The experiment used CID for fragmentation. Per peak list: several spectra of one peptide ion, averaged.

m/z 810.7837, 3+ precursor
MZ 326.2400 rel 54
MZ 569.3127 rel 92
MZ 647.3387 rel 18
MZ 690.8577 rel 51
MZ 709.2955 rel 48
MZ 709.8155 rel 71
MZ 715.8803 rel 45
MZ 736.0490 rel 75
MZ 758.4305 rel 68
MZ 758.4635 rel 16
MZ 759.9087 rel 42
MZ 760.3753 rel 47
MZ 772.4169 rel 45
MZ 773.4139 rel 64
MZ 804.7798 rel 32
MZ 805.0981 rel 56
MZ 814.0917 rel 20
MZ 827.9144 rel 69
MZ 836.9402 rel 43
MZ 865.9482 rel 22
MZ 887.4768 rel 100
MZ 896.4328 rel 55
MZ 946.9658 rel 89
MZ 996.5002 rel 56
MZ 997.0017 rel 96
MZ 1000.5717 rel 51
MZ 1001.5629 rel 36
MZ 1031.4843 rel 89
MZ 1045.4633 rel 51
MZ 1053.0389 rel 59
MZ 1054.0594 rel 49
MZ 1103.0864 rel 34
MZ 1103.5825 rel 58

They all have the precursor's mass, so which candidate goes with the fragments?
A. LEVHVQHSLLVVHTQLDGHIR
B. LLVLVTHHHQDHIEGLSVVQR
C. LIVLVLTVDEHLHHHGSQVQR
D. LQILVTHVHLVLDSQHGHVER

Option B, LLVLVTHHHQDHIEGLSVVQR.

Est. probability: 99%
Ion assignments: y7 = 758.4305, y8 = 887.4768, y9 = 1000.5717, y10++ = 569.3127, y12++ = 690.8577, y14++ = 827.9144, y15++ = 896.4328, y16++ = 946.9658, y17++ = 996.5002, y18++ = 1053.0389, b3 = 326.2400, b11++ = 647.3387, b12++ = 715.8803, b13++ = 772.4169, b14++ = 836.9402, p-H2O+++ = 804.7798, p-NH3+++ = 805.0981, y17++ 13C = 997.0017, y9 13C = 1001.5629